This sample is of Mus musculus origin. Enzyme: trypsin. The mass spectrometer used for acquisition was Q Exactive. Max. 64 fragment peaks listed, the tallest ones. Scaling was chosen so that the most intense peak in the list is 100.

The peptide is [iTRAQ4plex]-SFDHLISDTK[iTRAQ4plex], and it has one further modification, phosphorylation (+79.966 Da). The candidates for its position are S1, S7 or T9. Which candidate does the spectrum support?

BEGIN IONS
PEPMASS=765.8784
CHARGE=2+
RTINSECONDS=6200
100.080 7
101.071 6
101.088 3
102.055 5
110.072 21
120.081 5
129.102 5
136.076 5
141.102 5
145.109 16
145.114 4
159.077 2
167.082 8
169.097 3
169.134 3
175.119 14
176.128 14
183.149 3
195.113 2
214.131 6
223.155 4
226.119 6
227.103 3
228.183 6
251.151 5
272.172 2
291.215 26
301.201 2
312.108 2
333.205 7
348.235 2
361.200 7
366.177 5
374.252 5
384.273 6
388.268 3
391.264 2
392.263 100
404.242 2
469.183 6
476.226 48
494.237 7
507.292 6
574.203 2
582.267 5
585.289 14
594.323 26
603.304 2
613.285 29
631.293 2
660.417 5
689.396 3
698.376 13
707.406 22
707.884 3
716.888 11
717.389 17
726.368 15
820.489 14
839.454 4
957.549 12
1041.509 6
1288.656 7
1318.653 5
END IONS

Site = S1; peptide = [iTRAQ4plex]-S[Phospho]FDHLISDTK[iTRAQ4plex]. Supporting ion data: y(4) at 594.323, y(5) at 707.406 and y(6) at 820.489. Fit: S1, not S7. Judged by y(2) at 392.263, y(4) at 594.323 and y(5) at 707.406, the fit is to S1 and not to T9.

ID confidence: 99%
Identified fragments: 291.215 y(1) | 392.263 y(2) | 507.292 y(3) | 594.323 y(4) | 707.406 y(5) | 820.489 y(6) | 957.549 y(7) | 312.108 b(1) | 574.203 b(3) | 374.252 y(2)-H2O | 689.396 y(5)-H2O | 361.200 b(2)-H3PO4 | 476.226 b(3)-H3PO4 | 613.285 b(4)-H3PO4 | 726.368 b(5)-H3PO4 | 839.454 b(6)-H3PO4 | 1041.509 b(8)-H3PO4 | 716.888 parent-H3PO4++ | 223.155 int HL-CO | 251.151 int HL | 366.177 int DHL | 110.072 imm. H | 120.081 imm. F | 145.109 tag ion | 717.389 parent-H3PO4++ M+1